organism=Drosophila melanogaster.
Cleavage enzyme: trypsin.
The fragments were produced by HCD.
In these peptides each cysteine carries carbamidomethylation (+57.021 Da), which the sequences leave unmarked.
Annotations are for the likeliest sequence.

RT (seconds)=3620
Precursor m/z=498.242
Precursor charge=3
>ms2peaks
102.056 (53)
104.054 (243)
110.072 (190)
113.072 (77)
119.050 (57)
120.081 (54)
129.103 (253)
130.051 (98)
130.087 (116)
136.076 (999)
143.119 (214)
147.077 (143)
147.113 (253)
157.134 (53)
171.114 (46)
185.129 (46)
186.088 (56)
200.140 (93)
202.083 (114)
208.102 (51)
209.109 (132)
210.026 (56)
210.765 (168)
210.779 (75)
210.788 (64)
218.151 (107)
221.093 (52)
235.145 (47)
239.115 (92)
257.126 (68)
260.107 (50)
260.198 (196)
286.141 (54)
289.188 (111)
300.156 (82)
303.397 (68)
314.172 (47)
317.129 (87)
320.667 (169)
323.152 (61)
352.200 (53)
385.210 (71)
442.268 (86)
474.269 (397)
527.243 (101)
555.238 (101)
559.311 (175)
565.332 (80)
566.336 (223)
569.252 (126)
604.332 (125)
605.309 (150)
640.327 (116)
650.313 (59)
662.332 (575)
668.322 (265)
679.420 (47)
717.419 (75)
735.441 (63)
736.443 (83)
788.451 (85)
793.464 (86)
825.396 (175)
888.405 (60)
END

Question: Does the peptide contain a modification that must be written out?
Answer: No, none to report.

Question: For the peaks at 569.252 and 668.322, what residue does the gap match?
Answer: The spacing of 99.070 matches valine (V), whose residue mass is 99.068.

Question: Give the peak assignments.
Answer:
147.113: y1 +K
218.151: y2 +A
289.188: y3 +A
474.269: y5 +GQ
605.309: y6 +M
662.332: y7 +G
825.396: y8 +Y
352.200: b3 +ITH
569.252: b5 +CG
668.322: b6 +V
888.405: b8 +YG
129.103: y1-H2O
130.087: y1-NH3
200.140: y2-H2O
650.313: b6-H2O
640.327: a6
186.088: int(GQ)
221.093: int(YG)
239.115: int(TH)
257.126: int(GQA)
317.129: int(CGV)
104.054: imm. M
110.072: imm. H
136.076: imm. Y

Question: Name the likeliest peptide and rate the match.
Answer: ITHCGVYGMGQAAK [very high, 99%]

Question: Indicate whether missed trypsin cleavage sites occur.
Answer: None were missed.

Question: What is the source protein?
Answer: 3-hydroxyisobutyrate dehydrogenase, mitochondrial (Hibadh, Q9V8M5), residues 183 to 196 (shared; other genes: 1).

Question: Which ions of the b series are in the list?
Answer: b3, b5, b6 and b8.

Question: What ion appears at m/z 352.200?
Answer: At m/z 352.200: b3, corresponding to the first 3 residues (ITH), charge 1+.